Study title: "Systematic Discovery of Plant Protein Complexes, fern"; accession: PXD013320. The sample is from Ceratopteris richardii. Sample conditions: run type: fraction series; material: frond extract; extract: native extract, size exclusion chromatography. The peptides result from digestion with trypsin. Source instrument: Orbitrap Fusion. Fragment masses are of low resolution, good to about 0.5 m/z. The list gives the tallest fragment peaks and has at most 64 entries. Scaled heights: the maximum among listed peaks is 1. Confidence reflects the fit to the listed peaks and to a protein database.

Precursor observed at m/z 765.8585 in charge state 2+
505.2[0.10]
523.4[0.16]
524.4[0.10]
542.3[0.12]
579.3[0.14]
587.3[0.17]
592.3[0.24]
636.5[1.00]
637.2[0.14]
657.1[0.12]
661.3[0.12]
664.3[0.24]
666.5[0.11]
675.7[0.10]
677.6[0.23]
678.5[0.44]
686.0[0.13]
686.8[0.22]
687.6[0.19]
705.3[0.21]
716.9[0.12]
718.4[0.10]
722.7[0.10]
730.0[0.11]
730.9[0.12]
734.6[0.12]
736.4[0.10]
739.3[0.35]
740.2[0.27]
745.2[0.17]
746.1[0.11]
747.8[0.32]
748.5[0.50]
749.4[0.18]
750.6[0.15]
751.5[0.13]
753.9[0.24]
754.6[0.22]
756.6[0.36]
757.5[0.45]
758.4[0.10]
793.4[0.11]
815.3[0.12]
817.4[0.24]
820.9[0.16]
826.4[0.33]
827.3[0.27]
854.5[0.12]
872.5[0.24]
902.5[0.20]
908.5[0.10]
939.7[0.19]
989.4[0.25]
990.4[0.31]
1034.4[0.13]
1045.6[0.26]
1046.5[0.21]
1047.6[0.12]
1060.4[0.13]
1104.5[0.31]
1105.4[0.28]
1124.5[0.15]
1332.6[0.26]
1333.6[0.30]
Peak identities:
precursor-H2O 2+: 756.6
y6: 739.3
y7: 826.4
y9: 1104.5
y11: 1332.6
y8: 989.4
y5: 592.3
b6: 705.3
b5: 542.3
y4: 505.2
Top candidate: VVDLDYSFSESNR
Certainty: 0.99
Mods: none; Chemical formula: C66H99N17O25; Precursor mass error: +1.7 ppm; Matched intensity: 19%; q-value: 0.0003; From protein: Tyrosinase copper-binding domain-containing protein (KP509_24G040700, A0A8T2RX05); Protein positions: 189-201; Precursor neutral mass: 1529.702 Da; Stretches of unproven order: D3-L4, E10-R13